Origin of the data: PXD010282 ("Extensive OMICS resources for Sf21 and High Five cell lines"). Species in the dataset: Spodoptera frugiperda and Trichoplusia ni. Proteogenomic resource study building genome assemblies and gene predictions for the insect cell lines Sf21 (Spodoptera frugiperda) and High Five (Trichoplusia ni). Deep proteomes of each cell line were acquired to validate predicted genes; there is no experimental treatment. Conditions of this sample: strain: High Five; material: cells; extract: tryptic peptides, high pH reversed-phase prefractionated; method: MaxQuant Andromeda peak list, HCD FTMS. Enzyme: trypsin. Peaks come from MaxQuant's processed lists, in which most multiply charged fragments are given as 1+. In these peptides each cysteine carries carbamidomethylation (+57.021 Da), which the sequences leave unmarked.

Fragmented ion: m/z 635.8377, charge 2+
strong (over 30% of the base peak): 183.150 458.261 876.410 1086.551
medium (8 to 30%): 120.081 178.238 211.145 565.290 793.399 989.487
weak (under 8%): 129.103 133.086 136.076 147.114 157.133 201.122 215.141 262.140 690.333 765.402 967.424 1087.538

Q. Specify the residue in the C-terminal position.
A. That is lysine (K).

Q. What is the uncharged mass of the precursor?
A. M = (m/z − 1.00728) × 2 = 1269.661 Da.

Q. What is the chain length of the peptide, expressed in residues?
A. Peptide length = 11 residues.

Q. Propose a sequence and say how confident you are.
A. {"LAPIWEELGDK": 0.99}

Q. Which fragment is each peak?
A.
147.114: y1 +K
262.140: y2 +D
690.333: y6
876.410: y7 +W
989.487: y8 +I
1086.551: y9 +P
129.103: y1-H2O
157.133: a2
183.150: int(PI-CO)
211.145: int(PI)